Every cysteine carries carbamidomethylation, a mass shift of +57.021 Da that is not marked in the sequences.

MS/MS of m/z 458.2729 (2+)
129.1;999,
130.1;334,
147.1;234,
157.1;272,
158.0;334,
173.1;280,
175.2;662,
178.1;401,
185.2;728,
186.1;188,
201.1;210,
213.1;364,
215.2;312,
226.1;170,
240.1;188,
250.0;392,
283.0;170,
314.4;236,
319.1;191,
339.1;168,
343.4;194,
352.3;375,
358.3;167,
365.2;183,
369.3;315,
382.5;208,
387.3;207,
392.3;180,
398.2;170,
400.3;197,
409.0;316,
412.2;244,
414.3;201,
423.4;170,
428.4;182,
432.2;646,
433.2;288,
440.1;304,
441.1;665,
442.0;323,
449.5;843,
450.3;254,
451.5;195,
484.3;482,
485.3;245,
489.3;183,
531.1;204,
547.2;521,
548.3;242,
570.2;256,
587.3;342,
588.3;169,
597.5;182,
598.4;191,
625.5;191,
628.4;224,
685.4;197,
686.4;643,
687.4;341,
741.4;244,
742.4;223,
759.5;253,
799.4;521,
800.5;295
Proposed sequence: VLRDLSGR, very high, 99%
PTMs: none
Chemical formula: C38H70N14O12
Matched intensity: 33%
Cleavages seen: 6 of 7
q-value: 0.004
Cleavage: one end was not made by the enzyme
Residues the ladder does not order: S6-G7
Fragment assignments:
129.1;999 (unknown),
130.1;334 (unknown),
147.1;234 (unknown),
157.1;272 (y1-H2O),
158.0;334 (unknown),
173.1;280 (unknown),
175.2;662 (y1),
178.1;401 (unknown),
185.2;728 (a2),
186.1;188 (unknown),
201.1;210 (unknown),
213.1;364 (b2),
215.2;312 (unknown),
226.1;170 (unknown),
240.1;188 (unknown),
250.0;392 (unknown),
283.0;170 (unknown),
314.4;236 (unknown),
319.1;191 (y3),
339.1;168 (unknown),
343.4;194 (unknown),
352.3;375 (b3-NH3 or y6^2+),
358.3;167 (unknown),
365.2;183 (unknown),
369.3;315 (b3),
382.5;208 (unknown),
387.3;207 (unknown),
392.3;180 (unknown),
398.2;170 (unknown),
400.3;197 (unknown),
409.0;316 (y7^2+),
412.2;244 (unknown),
414.3;201 (y4-H2O),
423.4;170 (unknown),
428.4;182 (unknown),
432.2;646 (y4),
433.2;288 (unknown),
440.1;304 (unknown),
441.1;665 (unknown),
442.0;323 (unknown),
449.5;843 (precursor-H2O^2+),
450.3;254 (unknown),
451.5;195 (unknown),
484.3;482 (b4),
485.3;245 (unknown),
489.3;183 (unknown),
531.1;204 (unknown),
547.2;521 (y5),
548.3;242 (y5 iso1),
570.2;256 (unknown),
587.3;342 (unknown),
588.3;169 (unknown),
597.5;182 (b5),
598.4;191 (unknown),
625.5;191 (unknown),
628.4;224 (unknown),
685.4;197 (unknown),
686.4;643 (unknown),
687.4;341 (unknown),
741.4;244 (b7),
742.4;223 (unknown),
759.5;253 (unknown),
799.4;521 (unknown),
800.5;295 (unknown)

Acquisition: Derived from Sus scrofa domesticus. Recorded for this sample: strain: Duroc; material: seminal plasma extracellular vesicles; method: nano-LC C18, Orbitrap Fusion Lumos, positive mode, data-dependent acquisition. Proteolytic enzyme: trypsin. The peptide ions were fragmented by HCD. The fragment scans are low resolution (about ±0.5 m/z).